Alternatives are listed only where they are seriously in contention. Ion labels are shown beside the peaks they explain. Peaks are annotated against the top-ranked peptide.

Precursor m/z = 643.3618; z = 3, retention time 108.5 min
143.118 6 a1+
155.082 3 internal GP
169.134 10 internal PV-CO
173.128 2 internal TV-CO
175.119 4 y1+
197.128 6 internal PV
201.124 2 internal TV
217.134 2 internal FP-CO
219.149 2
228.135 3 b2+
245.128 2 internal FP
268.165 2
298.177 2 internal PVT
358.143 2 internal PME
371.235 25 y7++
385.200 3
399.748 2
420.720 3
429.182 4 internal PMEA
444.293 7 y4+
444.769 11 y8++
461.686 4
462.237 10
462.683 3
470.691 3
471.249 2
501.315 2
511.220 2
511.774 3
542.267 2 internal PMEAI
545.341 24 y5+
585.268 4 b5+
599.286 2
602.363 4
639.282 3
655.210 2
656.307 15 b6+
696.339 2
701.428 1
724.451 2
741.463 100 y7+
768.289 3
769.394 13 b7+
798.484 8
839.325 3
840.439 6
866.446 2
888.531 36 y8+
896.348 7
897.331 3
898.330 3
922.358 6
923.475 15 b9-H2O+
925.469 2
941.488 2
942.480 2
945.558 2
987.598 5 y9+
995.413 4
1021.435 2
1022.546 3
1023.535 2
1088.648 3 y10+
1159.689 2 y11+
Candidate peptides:
1. (+57.02)-IGPMEAIATVFPVTGLVR | 0.30
2. IGPME(+57.02)AIATVFPVTGLVR | 0.20
3. IGPM(+57.02)EAIATVFPVTGLVR | 0.20
Measured neutral mass: 1927.064 Da

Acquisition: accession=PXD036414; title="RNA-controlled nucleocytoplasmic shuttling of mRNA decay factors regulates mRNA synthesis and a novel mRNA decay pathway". The sample is from Saccharomyces cerevisiae. Experimental condition: treatment: anti-FLAG pull-down (bait Xrn1-FLAG); extract: SDS-PAGE in-gel tryptic digest. Proteins were digested with trypsin. The instrument was Q Exactive, and the fragmentation method was HCD.